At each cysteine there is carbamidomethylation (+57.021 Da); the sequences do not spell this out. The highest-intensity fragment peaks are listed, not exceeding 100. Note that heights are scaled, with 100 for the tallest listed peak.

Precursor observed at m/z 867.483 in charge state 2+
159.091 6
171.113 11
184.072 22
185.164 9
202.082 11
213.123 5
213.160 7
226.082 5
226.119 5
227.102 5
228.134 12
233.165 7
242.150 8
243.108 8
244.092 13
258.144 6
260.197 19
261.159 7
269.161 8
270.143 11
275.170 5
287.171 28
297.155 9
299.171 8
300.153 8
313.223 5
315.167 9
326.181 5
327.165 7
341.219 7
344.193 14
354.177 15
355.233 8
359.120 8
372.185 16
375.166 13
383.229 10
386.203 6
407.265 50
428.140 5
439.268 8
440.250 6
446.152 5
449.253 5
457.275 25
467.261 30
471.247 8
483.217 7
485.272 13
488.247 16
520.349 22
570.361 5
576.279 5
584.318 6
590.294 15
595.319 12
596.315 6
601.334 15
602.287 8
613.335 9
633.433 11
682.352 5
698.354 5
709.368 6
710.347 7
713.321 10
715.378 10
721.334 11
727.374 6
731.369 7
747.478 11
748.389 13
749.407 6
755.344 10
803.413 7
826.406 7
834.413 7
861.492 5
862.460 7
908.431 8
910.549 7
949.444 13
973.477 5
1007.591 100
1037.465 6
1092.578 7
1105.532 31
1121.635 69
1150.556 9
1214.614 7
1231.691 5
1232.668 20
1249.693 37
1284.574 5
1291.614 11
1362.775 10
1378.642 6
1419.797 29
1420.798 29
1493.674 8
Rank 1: GSGLGLQNPYNLIFIK
Estimated confidence: 99%
Modified residues: none; Elemental formula: C81H128N20O22; Share of listed intensity explained: 62%; Source protein: Thiazole synthase (thiG, O67926); Location: 168-183; Organism: Aquifex aeolicus; Specificity: one end was not made by the enzyme
Peak annotations:
260.20,y2 +IK
407.27,y3 +F
520.35,y4 +I
633.43,y5 +L
747.48,y6 +N
1007.59,y8 +PY
1121.64,y9 +N
1249.69,y10 +Q
1362.78,y11 +L
1419.80,y12 +G
202.08,b3 +GSG
315.17,b4 +L
372.19,b5 +G
485.27,b6 +L
613.34,b7 +Q
727.37,b8 +N
1214.61,b12
1232.67,y10-NH3
184.07,b3-H2O
297.16,b4-H2O
354.18,b5-H2O
467.26,b6-H2O
595.32,b7-H2O
709.37,b8-H2O
710.35,b8-NH3
287.17,a4
344.19,a5
457.28,a6
171.11,int(GL)
228.13,int(NL)
233.17,int(IF-CO)
242.15,int(LQ)
243.11,int(QN)
258.14,int(SGL)
261.16,int(IF)
299.17,int(GLQ)
341.22,int(NLI)
375.17,int(NPY)
488.25,int(PYNL)
601.33,int(PYNLI)
1420.80,y12 isotope

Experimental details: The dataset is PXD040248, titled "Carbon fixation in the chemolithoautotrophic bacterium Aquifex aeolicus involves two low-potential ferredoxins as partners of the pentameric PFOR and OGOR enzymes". Organism(s): Aquifex aeolicus. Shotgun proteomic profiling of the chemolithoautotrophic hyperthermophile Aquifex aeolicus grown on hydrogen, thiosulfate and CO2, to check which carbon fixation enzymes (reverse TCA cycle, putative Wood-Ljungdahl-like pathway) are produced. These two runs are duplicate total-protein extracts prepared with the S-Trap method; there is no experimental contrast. Sample details: strain: VF5; material: cells; medium: SME mineral medium with thiosulfate under H2/CO2; time: late exponential phase; extract: total protein extract (5% SDS), S-Trap digestion. Protease used: trypsin. Fragment spectra were generated by HCD and measured on Q Exactive.